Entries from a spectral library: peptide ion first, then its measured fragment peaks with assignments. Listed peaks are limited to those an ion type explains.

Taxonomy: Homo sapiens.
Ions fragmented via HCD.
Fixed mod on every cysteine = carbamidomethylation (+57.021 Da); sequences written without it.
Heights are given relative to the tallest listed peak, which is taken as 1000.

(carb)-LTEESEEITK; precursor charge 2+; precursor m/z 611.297
```text
mz[102.055] = 96 imm. E
mz[129.102] = 1000 a1
mz[130.087] = 47 y1-NH3
mz[147.113] = 174 y1
mz[157.097] = 365 b1
mz[187.144] = 658 int. IT-CO
mz[197.128] = 36 int. IT-H2O
mz[215.139] = 313 int. IT
mz[217.082] = 135 int. ES
mz[240.134] = 571 b2-H2O
mz[241.082] = 56 int. EE-H2O
mz[243.134] = 176 int. EI
mz[248.160] = 155 y2
mz[258.145] = 121 b2
mz[259.093] = 60 int. EE
mz[346.124] = 41 int. EES
mz[361.244] = 130 y3
mz[387.188] = 55 b3
mz[490.288] = 102 y4
mz[619.328] = 40 y5
mz[706.360] = 368 y6
mz[817.391] = 40 y7-H2O
mz[835.404] = 327 y7
mz[946.438] = 88 y8-H2O
mz[964.448] = 864 y8
```
Reliability: 99%

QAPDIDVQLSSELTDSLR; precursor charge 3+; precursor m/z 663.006
```text
mz[172.108] = 130 a2
mz[173.129] = 103 int. LS-CO
mz[175.120] = 145 y1
mz[200.104] = 184 b2
mz[201.124] = 109 int. LS
mz[213.087] = 76 int. PD
mz[228.134] = 121 int. VQ
mz[375.235] = 194 y3
mz[441.200] = 221 int. PDID
mz[490.263] = 332 y4
mz[508.241] = 94 b5-NH3
mz[525.269] = 256 b5
mz[540.270] = 45 int. PDIDV
mz[560.793] = 46 y10^2
mz[591.312] = 924 y5
mz[615.816] = 93 y11-H2O^2
mz[623.266] = 148 b6-NH3
mz[640.295] = 439 b6
mz[668.328] = 122 int. PDIDVQ
mz[704.395] = 812 y6
mz[721.355] = 85 b7-H2O
mz[722.341] = 89 b7-NH3
mz[739.364] = 328 b7
mz[833.440] = 325 y7
mz[849.413] = 218 b8-H2O
mz[867.423] = 555 b8
mz[894.458] = 122 y16^2
mz[920.469] = 727 y8
mz[980.505] = 128 b9
mz[989.486] = 82 y9-H2O
mz[1007.505] = 1000 y9
mz[1120.590] = 412 y10
mz[1283.608] = 117 b12
```
Reliability: 99%

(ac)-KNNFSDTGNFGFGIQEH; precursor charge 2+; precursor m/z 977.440
```text
mz[143.118] = 152 a1
mz[156.077] = 296 y1
mz[267.108] = 108 y2-H2O
mz[268.127] = 250 b2-NH3
mz[285.120] = 134 y2
mz[285.155] = 1000 b2
mz[382.170] = 93 b3-NH3
mz[396.150] = 128 y3-NH3
mz[399.195] = 535 b3
mz[413.175] = 316 y3
mz[518.270] = 251 a4
mz[526.262] = 120 y4
mz[529.242] = 129 b4-NH3
mz[546.270] = 487 b4
mz[583.285] = 553 y5
mz[730.348] = 259 y6
mz[787.373] = 684 y7
mz[934.430] = 293 y8
mz[1206.556] = 450 y11
mz[1321.571] = 283 y12
mz[1408.615] = 709 y13
mz[1555.688] = 237 y14
mz[1669.786] = 426 b15
```
Reliability: 95%

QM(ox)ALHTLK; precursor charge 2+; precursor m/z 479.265
```text
mz[110.070] = 173 imm. H
mz[130.084] = 263 y1-NH3
mz[147.111] = 482 y1
mz[239.115] = 181 int. HT
mz[258.091] = 79 b2-H2O
mz[259.076] = 336 b2-NH3
mz[260.198] = 246 y2
mz[276.102] = 83 b2
mz[290.139] = 111 b5-H2O^2
mz[322.189] = 103 int. ALH
mz[330.113] = 385 b3-NH3
mz[340.664] = 306 b6-H2O^2
mz[341.715] = 64 y6^2
mz[352.199] = 97 int. LHT
mz[361.246] = 450 y3
mz[397.207] = 81 b7-H2O^2
mz[423.237] = 86 int. ALHT
mz[442.213] = 90 b4-H2O
mz[470.259] = 1000 parent-H2O^2
mz[470.754] = 936 parent-NH3^2
mz[498.305] = 517 y4
mz[579.272] = 112 b5-H2O
mz[580.260] = 141 b5-NH3
mz[611.391] = 188 y5
mz[664.421] = 98 y6-H2O
mz[680.321] = 66 b6-H2O
mz[681.305] = 136 b6-NH3
mz[682.427] = 623 y6
mz[793.401] = 68 b7-H2O
mz[794.395] = 76 b7-NH3
mz[829.462] = 62 y7
```
Reliability: 99%

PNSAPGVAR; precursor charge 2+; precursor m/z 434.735
```text
mz[155.081] = 16 int. PG
mz[175.119] = 69 y1
mz[184.108] = 84 a2
mz[195.076] = 27 b2-NH3
mz[202.082] = 21 int. NS
mz[212.103] = 301 b2
mz[229.129] = 14 y2-NH3
mz[246.156] = 25 y2
mz[250.153] = 72 y5^2
mz[254.150] = 19 int. PGV
mz[271.139] = 15 a3
mz[281.124] = 65 b3-H2O
mz[282.106] = 29 b3-NH3
mz[299.135] = 139 b3
mz[325.186] = 18 int. APGV
mz[342.177] = 27 a4
mz[352.161] = 78 b4-H2O
mz[353.144] = 38 b4-NH3
mz[370.171] = 62 b4
mz[377.203] = 13 y8-H2O^2
mz[402.246] = 58 y4
mz[425.730] = 73 parent-H2O^2
mz[426.225] = 54 parent-NH3^2
mz[482.272] = 71 y5-NH3
mz[499.298] = 1000 y5
mz[570.335] = 172 y6
mz[639.353] = 32 y7-H2O
mz[657.367] = 666 y7
mz[753.401] = 45 y8-H2O
mz[754.385] = 69 y8-NH3
mz[771.409] = 592 y8
```
Reliability: 99%